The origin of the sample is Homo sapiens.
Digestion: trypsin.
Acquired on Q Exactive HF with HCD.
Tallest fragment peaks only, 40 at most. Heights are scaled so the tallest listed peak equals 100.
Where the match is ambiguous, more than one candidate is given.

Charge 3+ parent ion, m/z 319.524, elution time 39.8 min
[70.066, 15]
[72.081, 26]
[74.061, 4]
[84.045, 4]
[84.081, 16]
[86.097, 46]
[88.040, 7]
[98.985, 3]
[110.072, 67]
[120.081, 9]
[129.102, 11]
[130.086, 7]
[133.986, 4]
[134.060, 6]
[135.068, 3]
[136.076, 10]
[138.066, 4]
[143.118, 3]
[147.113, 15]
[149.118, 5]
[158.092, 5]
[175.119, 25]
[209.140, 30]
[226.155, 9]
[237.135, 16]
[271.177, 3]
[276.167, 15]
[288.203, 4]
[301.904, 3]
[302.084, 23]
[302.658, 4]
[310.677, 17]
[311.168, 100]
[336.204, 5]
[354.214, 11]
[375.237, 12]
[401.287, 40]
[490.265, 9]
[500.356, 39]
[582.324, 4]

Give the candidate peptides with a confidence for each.
1) KPQLDVTR, 99%

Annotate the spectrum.
70.066 is immonium P; 72.081 is immonium V; 74.061 is immonium T; 84.045 is immonium Q-NH3; 84.081 is immonium K-NH3; 86.097 is immonium L/I; 88.040 is immonium D; 158.092 is y1-NH3; 175.119 is y1; 226.155 is b2; 276.167 is y2; 336.204 is b3-H2O; 354.214 is b3; 375.237 is y3; 490.265 is y4; 582.324 is b5

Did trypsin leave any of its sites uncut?
None.

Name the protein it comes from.
Ribosome biogenesis regulatory protein homolog (RRS1, Q15050), residues 279 to 286.